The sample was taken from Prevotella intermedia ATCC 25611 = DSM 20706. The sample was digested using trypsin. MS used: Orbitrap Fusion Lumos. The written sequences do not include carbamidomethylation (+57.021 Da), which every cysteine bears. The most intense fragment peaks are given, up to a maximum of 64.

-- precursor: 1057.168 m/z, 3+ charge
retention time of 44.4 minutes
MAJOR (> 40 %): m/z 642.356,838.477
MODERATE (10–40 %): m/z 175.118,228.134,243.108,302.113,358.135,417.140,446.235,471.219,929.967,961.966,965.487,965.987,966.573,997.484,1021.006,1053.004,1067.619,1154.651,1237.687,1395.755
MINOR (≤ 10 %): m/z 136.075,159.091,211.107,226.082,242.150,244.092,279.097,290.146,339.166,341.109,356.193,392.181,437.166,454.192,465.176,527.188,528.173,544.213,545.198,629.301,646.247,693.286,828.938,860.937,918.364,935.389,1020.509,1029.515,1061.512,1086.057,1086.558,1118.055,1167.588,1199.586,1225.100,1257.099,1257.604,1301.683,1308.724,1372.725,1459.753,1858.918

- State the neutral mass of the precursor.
  By the relation M = (m/z − 1.00728) × 3, M is 3168.482 Da.

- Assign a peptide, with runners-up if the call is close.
  INQDWDYLQASDNFSAM[Oxidation]STKPVPVGVDR
Certainty: 0.99

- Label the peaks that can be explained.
  Imm-Y 136.08, Imm-W 159.09, y1 175.12, b2-NH3 211.11, b2 228.13, internal-LQ 242.15, internal-NQ 243.11, internal-QD 244.09, internal-DY 279.10, y2 290.15, internal-DW 302.11, b3-NH3 339.17, b3 356.19, internal-NQD 358.14, internal-DYL 392.18, internal-DWD 417.14, y4 446.24, b4-NH3 454.19, internal-WDY 465.18, b4 471.22, internal-NQDW 544.21, internal-QDWD 545.20, y6 642.36, y16-CH4SO 2+ 828.94, y8 838.48, y16 2+ 860.94, b7-NH3 918.36, y18-CH4SO 2+ 929.97, b7 935.39, y18 2+ 961.97, y19-CH4SO 2+ 965.49, y19-CH4SO 2+ 13C 965.99, y9 966.57, y19 2+ 997.48, y20-CH4SO 2+ 1029.52, y20-NH3 2+ 1053.00, y20 2+ 1061.51, y10 1067.62, y21-CH4SO 2+ 1086.06, y21-CH4SO 2+ 13C 1086.56, y21 2+ 1118.06, y11 1154.65, y22-CH4SO 2+ 1167.59, y22 2+ 1199.59, y23-CH4SO 2+ 1225.10, y12-CH4SO 1237.69, y23 2+ 1257.10, y23 2+ 13C 1257.60, y12 1301.68, y13-CH4SO 1308.72, y13 1372.73, y14-CH4SO 1395.76, y14 1459.75, y18-CH4SO 1858.92